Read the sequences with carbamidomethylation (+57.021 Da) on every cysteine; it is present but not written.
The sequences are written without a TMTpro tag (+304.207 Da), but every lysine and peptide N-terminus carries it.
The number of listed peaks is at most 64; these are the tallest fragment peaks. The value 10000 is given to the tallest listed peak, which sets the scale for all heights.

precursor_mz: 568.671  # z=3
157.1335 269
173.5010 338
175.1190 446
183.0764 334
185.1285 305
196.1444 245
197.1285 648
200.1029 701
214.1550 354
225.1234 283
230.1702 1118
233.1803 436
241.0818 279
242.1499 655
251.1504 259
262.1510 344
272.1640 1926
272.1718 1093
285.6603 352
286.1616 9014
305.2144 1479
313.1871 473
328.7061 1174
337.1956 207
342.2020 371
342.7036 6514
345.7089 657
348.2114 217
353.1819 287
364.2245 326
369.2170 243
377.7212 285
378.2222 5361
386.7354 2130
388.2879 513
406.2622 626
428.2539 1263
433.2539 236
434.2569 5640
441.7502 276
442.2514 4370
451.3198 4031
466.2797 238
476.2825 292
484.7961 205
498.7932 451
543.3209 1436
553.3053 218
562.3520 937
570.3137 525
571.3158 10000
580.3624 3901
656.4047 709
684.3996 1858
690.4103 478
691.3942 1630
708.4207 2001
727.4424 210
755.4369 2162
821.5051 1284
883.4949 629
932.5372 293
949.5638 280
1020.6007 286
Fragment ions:
m/z 157.1335: int. LA-CO
m/z 185.1285: int. LA
m/z 200.1029: int. AQ
m/z 214.1550: int. QL-CO
m/z 242.1499: int. QL
m/z 251.1504: int. HL
m/z 286.1616: b2++
m/z 305.2144: whole tag
m/z 313.1871: int. LAQ
m/z 342.7036: b3++
m/z 345.7089: y3-H2O++
m/z 369.2170: b4-H2O++
m/z 378.2222: b4++
m/z 406.2622: a1
m/z 434.2569: b1
m/z 442.2514: b5++
m/z 451.3198: y1
m/z 466.2797: y5-H2O++
m/z 498.7932: b6++
m/z 543.3209: a2
m/z 553.3053: b2-H2O
m/z 562.3520: y2-H2O
m/z 571.3158: b2
m/z 580.3624: y2
m/z 656.4047: a3
m/z 684.3996: b3
m/z 690.4103: y3-H2O
m/z 691.3942: y3-NH3
m/z 708.4207: y3
m/z 727.4424: a4
m/z 755.4369: b4
m/z 821.5051: y4
m/z 883.4949: b5
m/z 932.5372: y5-NH3
m/z 949.5638: y5
m/z 1020.6007: y6
Top candidate: EHLAQLQEK - 0.99
Formula: C63[13C]14H128N16[15N]4O22; Monoisotopic mass: 1702.9863 Da; Share of listed intensity explained: 81%; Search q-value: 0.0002; Source protein: Phytanoyl-CoA hydroxylase-interacting protein (Phyhip, Q568Z9); Protein's organism: Rattus norvegicus

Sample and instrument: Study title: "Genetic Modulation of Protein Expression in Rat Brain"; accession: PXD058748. Organism: Rattus norvegicus. Conditions of this sample: material: whole brain. The proteins had been digested by trypsin. MS/MS on Orbitrap Fusion, fragmentation by HCD.